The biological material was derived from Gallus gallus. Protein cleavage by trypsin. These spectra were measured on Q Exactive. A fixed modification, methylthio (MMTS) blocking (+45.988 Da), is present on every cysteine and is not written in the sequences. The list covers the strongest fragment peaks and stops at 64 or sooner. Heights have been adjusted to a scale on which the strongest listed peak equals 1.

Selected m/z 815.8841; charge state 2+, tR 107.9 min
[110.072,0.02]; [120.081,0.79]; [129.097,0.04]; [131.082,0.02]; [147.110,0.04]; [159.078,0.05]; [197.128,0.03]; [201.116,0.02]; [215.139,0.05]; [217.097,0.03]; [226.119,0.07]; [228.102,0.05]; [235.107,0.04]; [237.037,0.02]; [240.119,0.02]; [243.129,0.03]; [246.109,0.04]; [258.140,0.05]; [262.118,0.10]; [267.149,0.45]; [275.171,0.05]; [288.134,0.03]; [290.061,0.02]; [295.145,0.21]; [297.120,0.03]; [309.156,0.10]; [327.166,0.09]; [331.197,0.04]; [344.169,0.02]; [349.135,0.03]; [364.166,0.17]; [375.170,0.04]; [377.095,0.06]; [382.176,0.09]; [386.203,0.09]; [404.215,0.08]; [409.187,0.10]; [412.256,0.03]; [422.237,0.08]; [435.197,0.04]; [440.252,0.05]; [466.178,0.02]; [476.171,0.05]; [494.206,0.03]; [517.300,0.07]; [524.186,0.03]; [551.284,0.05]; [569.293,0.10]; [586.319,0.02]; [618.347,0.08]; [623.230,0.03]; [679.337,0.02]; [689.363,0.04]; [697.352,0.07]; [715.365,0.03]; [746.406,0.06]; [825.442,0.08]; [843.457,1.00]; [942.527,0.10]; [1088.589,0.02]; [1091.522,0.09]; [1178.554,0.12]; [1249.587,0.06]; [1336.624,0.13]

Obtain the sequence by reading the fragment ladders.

The precursor ion at m/z 815.8841 carries charge 2+, so its neutral mass is 1629.754 Da.

The y series goes from the C-terminus, and its starting value is water plus a proton (19.018):
y2 275.171: +256.153 = a gap consistent with K + Q
y3 404.215: +129.044 = E
y4 517.300: +113.085 = L/I
y5 618.347: +101.047 = T
y(n) 746.406: +128.059 = a gap consistent with Q, or A + G
y(n) 843.457: +97.051 = P
y(n) 942.527: +99.070 = V
y(n) 1091.522: +148.995 = C(+45.99)
y(n) 1178.554: +87.032 = S
y(n) 1249.587: +71.033 = A
y(n) 1336.624: +87.037 = S
Spacing between the final y ion and MH+: 294.14 = a mass that would fit F + F

In the b series, reading runs from the N-terminus and begins at a proton (1.007):
b2 295.145: +294.138 = a mass that would fit F + F
b3 382.176: +87.031 = S

From these steps alone: [gap 294.138]SASCVP[gap 128.059]TLE[gap 256.153]. L = Leu or Ile.

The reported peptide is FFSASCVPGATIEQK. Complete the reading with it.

FF weighs 294.137, for the gap of 294.138.
GA weighs 128.059, for the gap of 128.059.
QK weighs 256.154, for the gap of 256.153.
Whole peptide: calculated 1629.753 Da, measured 1629.754.

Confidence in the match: 0.99
Peak identities: 843.457 (y8), 120.081 (immonium F), 267.149 (a2), 295.145 (b2), 364.166 (b3-H2O), 1336.624 (y13), 1178.554 (y11), 942.527 (y9), 569.293 (internal PGATIE), 382.176 (b3), 1091.522 (y10), 327.166 (internal PGAT), 386.203 (y3-H2O), 404.215 (y3), 618.347 (y5), 825.442 (y8-H2O), 226.119 (internal PGA), 517.300 (y4), 1249.587 (y12), 746.406 (y7), 440.252 (internal PGATI), 159.078 (internal SA), 275.171 (y2), 215.139 (internal TI), 246.109 (internal SAS), 235.107 (internal FS), 197.128 (internal VP), 217.097 (internal FS-H2O), 237.037 (internal SC), 131.082 (internal SA-CO)